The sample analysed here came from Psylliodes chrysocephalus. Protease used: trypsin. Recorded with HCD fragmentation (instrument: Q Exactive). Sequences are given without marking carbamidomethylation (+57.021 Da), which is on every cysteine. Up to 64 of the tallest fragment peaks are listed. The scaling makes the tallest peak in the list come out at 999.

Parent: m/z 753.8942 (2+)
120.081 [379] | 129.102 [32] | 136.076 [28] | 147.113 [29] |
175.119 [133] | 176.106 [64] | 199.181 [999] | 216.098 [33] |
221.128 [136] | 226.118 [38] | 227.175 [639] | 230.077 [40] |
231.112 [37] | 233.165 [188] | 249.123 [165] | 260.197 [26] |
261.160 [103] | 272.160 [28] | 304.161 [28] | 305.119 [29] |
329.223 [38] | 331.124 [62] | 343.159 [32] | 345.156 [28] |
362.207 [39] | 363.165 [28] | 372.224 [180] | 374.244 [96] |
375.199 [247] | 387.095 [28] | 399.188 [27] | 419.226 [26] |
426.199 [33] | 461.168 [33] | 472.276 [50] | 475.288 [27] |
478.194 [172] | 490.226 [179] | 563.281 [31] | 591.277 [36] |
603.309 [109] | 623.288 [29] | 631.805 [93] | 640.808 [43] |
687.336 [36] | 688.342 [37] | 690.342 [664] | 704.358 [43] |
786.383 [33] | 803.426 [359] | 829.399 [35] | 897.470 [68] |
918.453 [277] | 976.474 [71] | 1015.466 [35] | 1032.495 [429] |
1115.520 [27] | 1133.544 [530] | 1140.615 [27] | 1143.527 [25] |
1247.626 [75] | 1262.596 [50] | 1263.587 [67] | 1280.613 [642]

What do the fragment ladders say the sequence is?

Taking the precursor at m/z 753.8942 with its charge of 2+, we get a neutral mass of 1505.774 Da.

y series, C-terminal residue first, counted from water plus a proton (19.018):
y1 175.119: +156.101 = R
y2 304.161: +129.042 = E
y3 375.199: +71.038 = A
y4 490.226: +115.027 = D
y5 603.309: +113.083 = L/I
y6 690.342: +87.033 = S
y7 803.426: +113.084 = L/I
y8 918.453: +115.027 = D
y9 1032.495: +114.042 = N
y10 1133.544: +101.049 = T
y11 1280.613: +147.069 = F
What remains between the final y ion and the whole peptide (MH+)? 226.17 = possibly L/I + L/I

Stepping through the b ions from the N-terminus, beginning from a proton (1.007):
b2 227.175: +226.168 = possibly L/I + L/I
b3 374.244: +147.069 = F
b4 475.288: +101.044 = T
b6 704.358: +229.070 = a gap that may be D + N (this step gives no order)

Sequence with mass gaps: {226.168}FTNDLSLDAER. L stands for leucine or isoleucine, which have the same mass.

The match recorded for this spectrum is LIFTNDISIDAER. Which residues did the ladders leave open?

LI accounts for the 226.168 gap (calc. 226.168).
Its calculated mass is 1505.773 Da, and the precursor gives 1505.774.

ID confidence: high
Fragment assignments:
120.081 F immonium
175.119 y1+
199.181 a2+
216.098 internal-TN
221.128 internal-FT-CO
227.175 b2+
230.077 internal-ND
231.112 internal-FT-H2O
249.123 internal-FT
304.161 y2+
331.124 internal-TND
343.159 internal-NDI
345.156 internal-FTN-H2O
363.165 internal-FTN
374.244 b3+
375.199 y3+
475.288 b4+
478.194 internal-FTND
490.226 y4+
603.309 y5+
631.805 y11-H2O++
640.808 y11++
687.336 b6-NH3+
688.342 y12-H2O++
690.342 y6+
704.358 b6+
803.426 y7+
918.453 y8+
1015.466 y9-NH3+
1032.495 y9+
1133.544 y10+
1262.596 y11-H2O+
1263.587 y11-NH3+
1280.613 y11+
Probably co-isolated: FITGLFDDQVPQK (2+, m/z 754.39): y1+ 147.113, b2+ 261.160, b3+ 362.207, y3+ 372.224, b4+ 419.226, y8+ 976.474, y11+ 1247.626